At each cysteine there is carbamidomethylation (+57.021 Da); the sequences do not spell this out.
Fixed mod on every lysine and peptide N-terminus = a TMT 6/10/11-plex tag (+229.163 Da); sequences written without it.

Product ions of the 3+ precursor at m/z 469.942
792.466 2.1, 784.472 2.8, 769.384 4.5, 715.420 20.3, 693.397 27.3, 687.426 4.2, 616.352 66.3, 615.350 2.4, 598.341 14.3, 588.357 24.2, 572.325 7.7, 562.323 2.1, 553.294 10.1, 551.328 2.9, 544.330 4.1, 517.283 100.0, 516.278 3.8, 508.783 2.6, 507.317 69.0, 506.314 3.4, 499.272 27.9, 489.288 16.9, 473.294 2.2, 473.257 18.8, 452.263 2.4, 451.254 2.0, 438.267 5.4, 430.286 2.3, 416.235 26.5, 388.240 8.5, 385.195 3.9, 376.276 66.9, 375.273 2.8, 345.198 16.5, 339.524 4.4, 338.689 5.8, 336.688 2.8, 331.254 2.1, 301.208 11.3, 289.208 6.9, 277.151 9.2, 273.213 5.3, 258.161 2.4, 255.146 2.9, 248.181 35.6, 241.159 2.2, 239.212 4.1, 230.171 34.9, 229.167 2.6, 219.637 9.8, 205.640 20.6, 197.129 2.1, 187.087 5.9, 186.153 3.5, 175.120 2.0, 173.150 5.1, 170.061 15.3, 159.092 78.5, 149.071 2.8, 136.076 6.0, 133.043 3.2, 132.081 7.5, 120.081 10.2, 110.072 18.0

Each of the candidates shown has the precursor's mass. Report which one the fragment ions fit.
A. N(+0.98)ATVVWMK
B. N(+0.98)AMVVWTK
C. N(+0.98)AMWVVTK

A fits best.

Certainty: 99%
Peak annotations: 159.092 Imm-W | 230.171 cleaved tag | 338.689 y3-NH3^2 | 345.198 b1 | 376.276 y1 | 388.240 a2 | 416.235 b2 | 489.288 a3 | 499.272 b3-H2O | 507.317 y2 | 517.283 b3 | 588.357 a4 | 598.341 b4-H2O | 616.352 b4 | 687.426 a5 | 693.397 y3 | 715.420 b5 | 792.466 y4